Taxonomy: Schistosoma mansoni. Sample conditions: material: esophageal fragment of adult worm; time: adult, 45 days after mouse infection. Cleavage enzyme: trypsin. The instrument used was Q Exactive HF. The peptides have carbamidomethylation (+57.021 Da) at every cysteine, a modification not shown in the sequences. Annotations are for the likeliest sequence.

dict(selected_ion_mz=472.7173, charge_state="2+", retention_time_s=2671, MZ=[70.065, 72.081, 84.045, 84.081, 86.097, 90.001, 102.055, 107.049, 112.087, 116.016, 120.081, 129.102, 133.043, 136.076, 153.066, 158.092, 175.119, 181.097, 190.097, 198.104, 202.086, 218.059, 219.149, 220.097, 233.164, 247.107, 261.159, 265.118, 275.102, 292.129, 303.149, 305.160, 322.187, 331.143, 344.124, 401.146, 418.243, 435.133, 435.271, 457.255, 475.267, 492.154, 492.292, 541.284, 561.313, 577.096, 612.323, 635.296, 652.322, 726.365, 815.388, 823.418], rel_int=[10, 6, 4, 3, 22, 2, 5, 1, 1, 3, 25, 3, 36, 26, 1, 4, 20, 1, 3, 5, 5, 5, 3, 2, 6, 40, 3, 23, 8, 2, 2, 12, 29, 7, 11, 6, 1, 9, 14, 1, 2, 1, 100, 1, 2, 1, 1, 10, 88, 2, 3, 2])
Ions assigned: Imm-E-H2O at 84.045, Imm-L/I at 86.097, a1 at 102.055, Imm-R-NH3 at 112.087, Imm-F at 120.081, Imm-C(cam) at 133.043, Imm-Y at 136.076, y1-NH3 at 158.092, y1 at 175.119, internal CG at 218.059, a2 at 265.118, b2-H2O at 275.102, y2-NH3 at 305.160, y2 at 322.187, internal CGL at 331.143, y3-NH3 at 418.243, b3-H2O at 435.133, y3 at 435.271, y4-NH3 at 475.267, b4-H2O at 492.154, y4 at 492.292, y5-NH3 at 635.296, y5 at 652.322, y6 at 815.388
Potential peptides:
1. EYCGLFR - 0.99
Molecular formula: C42H61N11O12S | Calculated monoisotopic mass: 943.4222 Da | Intensity explained: 78% | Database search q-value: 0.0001 | Residues whose order the peaks leave open: none
Probable co-eluting peptide: FLFVSPNAHQTR [z=3] - b2 at 261.159, y4 at 541.284, y5 at 612.323, y6 at 726.365, y7 at 823.418